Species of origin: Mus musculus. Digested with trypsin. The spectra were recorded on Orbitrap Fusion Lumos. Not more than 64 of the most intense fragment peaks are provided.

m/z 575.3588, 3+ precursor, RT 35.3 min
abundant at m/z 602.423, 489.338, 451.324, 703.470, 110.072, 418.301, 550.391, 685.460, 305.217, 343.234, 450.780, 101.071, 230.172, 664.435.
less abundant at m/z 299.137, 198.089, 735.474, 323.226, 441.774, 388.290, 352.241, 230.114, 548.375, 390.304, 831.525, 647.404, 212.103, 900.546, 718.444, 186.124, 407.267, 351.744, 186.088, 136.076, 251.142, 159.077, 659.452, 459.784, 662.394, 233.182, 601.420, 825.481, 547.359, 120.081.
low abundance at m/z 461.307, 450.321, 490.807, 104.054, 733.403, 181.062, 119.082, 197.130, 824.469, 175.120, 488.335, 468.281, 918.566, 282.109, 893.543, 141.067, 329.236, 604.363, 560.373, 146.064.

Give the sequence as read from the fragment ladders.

The precursor's neutral mass is 1723.055 Da, given m/z 575.3588 and charge 3+.

y ions in order from the C-terminus, measured from water plus a proton (19.018):
y1 451.324: +432.306 = K(+304.21)
y2 550.391: +99.067 = V
y3 664.435: +114.044 = N
y4 735.474: +71.039 = A
y6 893.543: +158.069 = maybe A + S, or G + T; order not shown
Subtracting the last y ion from MH+: 830.52 = a stretch that the mass alone does not identify

Here is the b series, read from the N-terminus and starting from a proton (1.007):
b1 418.301: +417.294 = L/I with the terminal +304.21
b2 489.338: +71.037 = A
b3 602.423: +113.085 = L/I
b4 703.470: +101.047 = T
b5 831.525: +128.055 = Q
b6 918.566: +87.041 = S

Joining the ladders at b 918.566 and y 735.474: 71.03 = A

Peptide matched to the spectrum: (+304.21)-IALTQSAANVK(+304.21), computed mass 1723.049 Da. Telling L from I takes more than these masses.

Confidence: 99%
Explained peaks: 451.324 y1, 550.391 y2, 664.435 y3, 735.474 y4, 893.543 y6, 418.301 b1, 489.338 b2, 602.423 b3, 703.470 b4, 831.525 b5, 918.566 b6, 647.404 y3-NH3, 718.444 y4-NH3, 685.460 b4-H2O, 900.546 b6-H2O, 390.304 a1, 141.067 int SA-H2O, 159.077 int SA, 186.088 int AN, 212.103 int TQ-H2O, 230.114 int TQ, 101.071 immonium Q, 305.217 intact tag